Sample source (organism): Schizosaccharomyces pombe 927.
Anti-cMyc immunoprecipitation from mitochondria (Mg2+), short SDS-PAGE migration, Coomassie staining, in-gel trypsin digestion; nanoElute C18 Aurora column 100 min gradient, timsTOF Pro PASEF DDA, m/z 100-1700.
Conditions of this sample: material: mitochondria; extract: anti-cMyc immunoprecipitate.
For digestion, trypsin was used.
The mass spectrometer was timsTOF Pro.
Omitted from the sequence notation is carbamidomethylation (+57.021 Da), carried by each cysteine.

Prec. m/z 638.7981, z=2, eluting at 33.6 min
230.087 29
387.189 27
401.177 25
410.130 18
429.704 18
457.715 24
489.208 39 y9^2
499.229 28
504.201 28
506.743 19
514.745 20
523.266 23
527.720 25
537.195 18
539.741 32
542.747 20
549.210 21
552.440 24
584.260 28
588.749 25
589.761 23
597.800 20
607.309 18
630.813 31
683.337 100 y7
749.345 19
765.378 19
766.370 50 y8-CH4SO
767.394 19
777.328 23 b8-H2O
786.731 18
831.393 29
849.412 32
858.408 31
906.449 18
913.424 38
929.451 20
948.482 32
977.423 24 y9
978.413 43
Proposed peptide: VTVM(+15.99)M(+15.99)GGSAYTK, 0.60